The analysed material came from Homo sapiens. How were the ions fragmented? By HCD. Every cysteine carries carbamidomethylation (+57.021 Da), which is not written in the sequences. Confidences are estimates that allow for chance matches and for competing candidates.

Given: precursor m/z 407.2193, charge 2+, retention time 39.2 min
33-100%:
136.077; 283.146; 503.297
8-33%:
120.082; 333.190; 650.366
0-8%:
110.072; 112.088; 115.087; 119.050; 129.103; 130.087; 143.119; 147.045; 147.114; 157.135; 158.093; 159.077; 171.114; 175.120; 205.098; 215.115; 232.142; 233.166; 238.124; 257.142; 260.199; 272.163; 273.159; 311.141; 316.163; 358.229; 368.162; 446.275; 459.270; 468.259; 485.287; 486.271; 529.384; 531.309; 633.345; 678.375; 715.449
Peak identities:
y1: 175.120
y2: 232.142
y3: 333.190
y4: 446.275
y5: 503.297
y6: 650.366
b2: 311.141
b3: 368.162
y1-NH3: 158.093
y2-NH3: 215.115
y3-NH3: 316.163
y5-H2O: 485.287
y5-NH3: 486.271
y6-NH3: 633.345
a2: 283.146
int(GL-CO): 143.119
int(TG): 159.077
int(GL): 171.114
int(FG): 205.098
int(GLT): 272.163
immonium R-NH3: 112.088
immonium F: 120.082
immonium Y: 136.077
Putative peptide: YFGLTGR (prob. 99%)
Molecular formula: C38H56N10O10; Calculated monoisotopic mass: 812.4181 Da; Precursor mass error: +7.3 ppm; Backbone bonds with an ion: 6 of 6; From protein: Protein Wnt-9b (WNT9B, O14905); Position in protein: 24-30; Measured neutral mass: 812.424 Da